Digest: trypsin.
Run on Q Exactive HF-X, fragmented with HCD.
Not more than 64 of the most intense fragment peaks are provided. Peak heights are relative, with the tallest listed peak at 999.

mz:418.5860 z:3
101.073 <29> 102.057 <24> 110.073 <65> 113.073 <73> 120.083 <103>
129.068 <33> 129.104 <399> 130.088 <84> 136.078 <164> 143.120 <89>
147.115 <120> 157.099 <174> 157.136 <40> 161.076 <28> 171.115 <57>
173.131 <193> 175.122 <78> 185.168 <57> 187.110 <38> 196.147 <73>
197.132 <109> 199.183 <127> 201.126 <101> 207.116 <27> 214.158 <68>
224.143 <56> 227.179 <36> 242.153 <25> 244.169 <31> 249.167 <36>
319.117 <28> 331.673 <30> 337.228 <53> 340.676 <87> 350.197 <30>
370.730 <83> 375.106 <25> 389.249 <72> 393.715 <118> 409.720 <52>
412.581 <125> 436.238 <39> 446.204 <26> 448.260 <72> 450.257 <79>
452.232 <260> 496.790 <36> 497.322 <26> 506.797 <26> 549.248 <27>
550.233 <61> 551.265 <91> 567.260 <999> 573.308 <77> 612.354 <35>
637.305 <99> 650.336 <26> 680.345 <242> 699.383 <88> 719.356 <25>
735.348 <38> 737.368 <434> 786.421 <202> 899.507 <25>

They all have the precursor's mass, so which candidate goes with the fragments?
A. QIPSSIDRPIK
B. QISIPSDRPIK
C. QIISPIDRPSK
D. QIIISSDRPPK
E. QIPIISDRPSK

D - QIIISSDRPPK.

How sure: 99%
Peak assignments:
101.073 → a1
129.104 → y1-H2O
130.088 → y1-NH3
147.115 → y1
171.115 → y3^2
214.158 → a2
224.143 → b2-H2O
242.153 → b2
244.169 → y2
249.167 → y4^2
337.228 → b3-H2O
350.197 → y6^2
393.715 → y7^2
412.581 → prec-H2O^3
446.204 → internal SSDR
448.260 → b8-H2O^2
450.257 → y8^2
496.790 → b9-H2O^2
497.322 → y4
506.797 → y9^2
612.354 → y5
699.383 → y6
786.421 → y7
899.507 → y8